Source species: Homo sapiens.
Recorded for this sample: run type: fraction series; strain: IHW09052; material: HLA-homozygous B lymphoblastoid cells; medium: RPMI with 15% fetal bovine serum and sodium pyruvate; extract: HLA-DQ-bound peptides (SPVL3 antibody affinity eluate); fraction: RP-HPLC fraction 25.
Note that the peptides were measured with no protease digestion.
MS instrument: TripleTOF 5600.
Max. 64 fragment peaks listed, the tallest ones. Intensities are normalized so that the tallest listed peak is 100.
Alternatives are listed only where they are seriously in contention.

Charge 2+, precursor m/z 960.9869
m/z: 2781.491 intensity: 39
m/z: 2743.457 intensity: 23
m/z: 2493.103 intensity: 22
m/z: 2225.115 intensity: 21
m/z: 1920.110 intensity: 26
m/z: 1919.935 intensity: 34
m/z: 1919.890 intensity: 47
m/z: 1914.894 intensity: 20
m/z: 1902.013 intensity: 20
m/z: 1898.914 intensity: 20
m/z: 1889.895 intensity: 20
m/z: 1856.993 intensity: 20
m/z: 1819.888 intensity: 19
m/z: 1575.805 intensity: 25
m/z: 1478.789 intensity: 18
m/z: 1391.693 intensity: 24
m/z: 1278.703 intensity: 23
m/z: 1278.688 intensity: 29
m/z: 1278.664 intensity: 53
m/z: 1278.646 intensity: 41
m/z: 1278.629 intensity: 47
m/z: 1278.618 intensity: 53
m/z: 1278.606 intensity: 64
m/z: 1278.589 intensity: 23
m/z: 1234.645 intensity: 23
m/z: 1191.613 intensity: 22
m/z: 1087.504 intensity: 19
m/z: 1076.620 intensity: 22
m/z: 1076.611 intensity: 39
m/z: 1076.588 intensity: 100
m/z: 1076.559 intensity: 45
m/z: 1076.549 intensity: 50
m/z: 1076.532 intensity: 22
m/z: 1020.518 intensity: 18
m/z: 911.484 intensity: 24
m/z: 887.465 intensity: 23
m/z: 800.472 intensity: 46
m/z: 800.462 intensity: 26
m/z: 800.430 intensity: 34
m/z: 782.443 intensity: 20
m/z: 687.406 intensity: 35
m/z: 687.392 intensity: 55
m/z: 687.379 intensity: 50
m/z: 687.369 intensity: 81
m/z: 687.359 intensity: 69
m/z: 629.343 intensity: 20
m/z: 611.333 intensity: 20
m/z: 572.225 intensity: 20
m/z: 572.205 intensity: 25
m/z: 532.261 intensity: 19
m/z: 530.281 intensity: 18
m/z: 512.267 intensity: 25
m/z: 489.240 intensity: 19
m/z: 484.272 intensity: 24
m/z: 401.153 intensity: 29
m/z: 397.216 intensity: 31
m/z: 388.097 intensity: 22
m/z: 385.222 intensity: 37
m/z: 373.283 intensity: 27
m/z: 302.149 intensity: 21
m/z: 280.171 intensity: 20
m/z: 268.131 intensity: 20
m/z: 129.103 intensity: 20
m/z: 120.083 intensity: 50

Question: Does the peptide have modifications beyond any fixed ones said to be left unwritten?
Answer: No, none to report.

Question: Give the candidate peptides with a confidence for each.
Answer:
1. FPTPSISDFEIPTSNIR	99%

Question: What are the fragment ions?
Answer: 687.379 = y6; 800.462 = y7; 1076.559 = y9; 1191.613 = y10; 1278.629 = y11; 1391.693 = y12; 1478.789 = y13; 1575.805 = y14; 887.465 = y16++; 530.281 = b5; 1234.645 = b11; 385.222 = y3-NH3; 782.443 = y7-H2O; 911.484 = y8-H2O; 687.359 = y12-H2O++; 512.267 = b5-H2O; 120.083 = immonium F

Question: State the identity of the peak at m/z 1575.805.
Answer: m/z 1575.805 is assigned as y14, that is, the last 14 residues (PSISDFEIPTSNIR), charge 1+.

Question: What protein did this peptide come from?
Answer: T-lymphocyte activation antigen CD80 (CD80, P33681), residues 142 to 158.

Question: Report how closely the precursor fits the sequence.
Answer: The m/z should be 960.9887 in theory, so the error is -1.9 ppm.